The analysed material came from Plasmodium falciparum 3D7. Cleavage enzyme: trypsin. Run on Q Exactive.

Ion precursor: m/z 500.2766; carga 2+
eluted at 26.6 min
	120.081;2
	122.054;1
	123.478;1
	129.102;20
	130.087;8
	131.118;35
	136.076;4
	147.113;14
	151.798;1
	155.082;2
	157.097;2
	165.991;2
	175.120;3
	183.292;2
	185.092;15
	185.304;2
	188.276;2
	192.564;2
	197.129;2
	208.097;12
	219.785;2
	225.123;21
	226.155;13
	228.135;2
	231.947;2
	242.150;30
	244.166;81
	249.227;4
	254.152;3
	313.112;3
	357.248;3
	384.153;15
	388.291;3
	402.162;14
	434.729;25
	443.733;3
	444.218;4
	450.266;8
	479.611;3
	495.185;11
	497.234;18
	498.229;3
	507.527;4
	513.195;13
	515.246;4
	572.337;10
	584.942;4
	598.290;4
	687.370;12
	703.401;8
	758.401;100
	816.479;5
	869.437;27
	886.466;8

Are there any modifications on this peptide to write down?
Nope.

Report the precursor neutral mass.
Mass (neutral) 998.539 Da, computed as (m/z − 1.00728) × 2.

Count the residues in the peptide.
It contains 9 residues.

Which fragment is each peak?
mz,ion
147.113,y1
244.166,y2
357.248,y3
572.337,y5
687.370,y6
758.401,y7
886.466,y8
443.733,y8²⁺
242.150,b2
129.102,y1-H2O
130.087,y1-NH3
226.155,y2-H2O
869.437,y8-NH3
434.729,y8-H2O²⁺
225.123,b2-NH3
402.162,internal ADNT

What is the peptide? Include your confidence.
LQADNTLPK
Confidence: confident, 99%
Also possible: -